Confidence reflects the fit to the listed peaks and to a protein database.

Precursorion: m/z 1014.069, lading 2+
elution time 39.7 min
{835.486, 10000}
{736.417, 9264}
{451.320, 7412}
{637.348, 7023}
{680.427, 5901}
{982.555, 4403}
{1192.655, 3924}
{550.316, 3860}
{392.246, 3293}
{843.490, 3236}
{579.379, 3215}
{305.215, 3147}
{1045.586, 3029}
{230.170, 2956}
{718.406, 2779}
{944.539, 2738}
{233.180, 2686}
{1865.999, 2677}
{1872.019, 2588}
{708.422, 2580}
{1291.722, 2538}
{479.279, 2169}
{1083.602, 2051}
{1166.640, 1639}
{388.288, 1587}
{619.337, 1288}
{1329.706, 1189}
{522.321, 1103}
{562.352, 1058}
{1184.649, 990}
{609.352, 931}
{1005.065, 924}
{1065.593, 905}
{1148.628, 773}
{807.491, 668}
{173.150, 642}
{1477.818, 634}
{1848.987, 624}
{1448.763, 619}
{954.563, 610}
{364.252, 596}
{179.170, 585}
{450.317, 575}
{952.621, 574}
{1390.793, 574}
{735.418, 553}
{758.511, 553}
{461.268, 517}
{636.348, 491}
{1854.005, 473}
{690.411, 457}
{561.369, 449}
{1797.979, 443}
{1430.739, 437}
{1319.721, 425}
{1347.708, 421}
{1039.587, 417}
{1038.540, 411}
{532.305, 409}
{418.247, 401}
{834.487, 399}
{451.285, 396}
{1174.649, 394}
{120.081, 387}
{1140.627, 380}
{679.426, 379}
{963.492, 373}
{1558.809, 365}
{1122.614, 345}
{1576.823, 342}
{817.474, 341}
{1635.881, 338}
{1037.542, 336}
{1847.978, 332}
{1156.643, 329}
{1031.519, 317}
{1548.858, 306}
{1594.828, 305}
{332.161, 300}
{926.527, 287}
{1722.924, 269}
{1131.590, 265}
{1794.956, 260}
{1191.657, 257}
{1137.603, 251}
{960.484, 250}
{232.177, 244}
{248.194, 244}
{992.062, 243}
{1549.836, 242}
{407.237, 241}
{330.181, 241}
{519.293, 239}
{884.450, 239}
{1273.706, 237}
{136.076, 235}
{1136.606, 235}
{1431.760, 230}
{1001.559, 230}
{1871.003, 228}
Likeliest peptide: [+304.2071]-SSASVVFTTYTQK[+304.2071] (confidence 0.99)
Modified residues: a TMTpro tag on the N-terminus and a TMTpro tag on K13 | Calculated monoisotopic mass: 2026.1232 Da | Share of listed intensity explained: 78% | Backbone bonds with an ion: 12 of 12 | Protein match: Golgi to ER traffic protein 4 homolog (GET4, Q7L5D6) | Residues: 210-222 | Taxon: Homo sapiens | Observed mass: 2026.123 Da | Stretches of unproven order: none
Annotation:
120.081: immonium F
136.076: immonium Y
305.215: intact tag
364.252: a1
392.246: b1
451.285: a2
451.320: y1
461.268: b2-H2O
479.279: b2
522.321: a3
532.305: b3-H2O
550.316: b3
561.369: y2-H2O
562.352: y2-NH3
579.379: y2
609.352: a4
619.337: b4-H2O
637.348: b4
680.427: y3
708.422: a5
718.406: b5-H2O
736.417: b5
807.491: a6
817.474: b6-H2O
835.486: b6
843.490: y4
926.527: y5-H2O
944.539: y5
954.563: a7
982.555: b7
1005.065: precursor-H2O^2+
1045.586: y6
1065.593: b8-H2O
1083.602: b8
1166.640: b9-H2O
1174.649: y7-H2O
1184.649: b9
1192.655: y7
1273.706: y8-H2O
1291.722: y8
1319.721: a10
1329.706: b10-H2O
1347.708: b10
1390.793: y9
1430.739: b11-H2O
1448.763: b11
1477.818: y10
1548.858: y11
1558.809: b12-H2O
1576.823: b12
1635.881: y12

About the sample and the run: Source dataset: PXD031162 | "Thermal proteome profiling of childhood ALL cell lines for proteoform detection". The sample is from Homo sapiens. The sample: material: cells; health: childhood B cell precursor acute lymphoblastic leukemia; extract: soluble protein after heat treatment; fraction: 56. Proteins were proteolysed with trypsin. Run on Q Exactive HF, fragmented with HCD.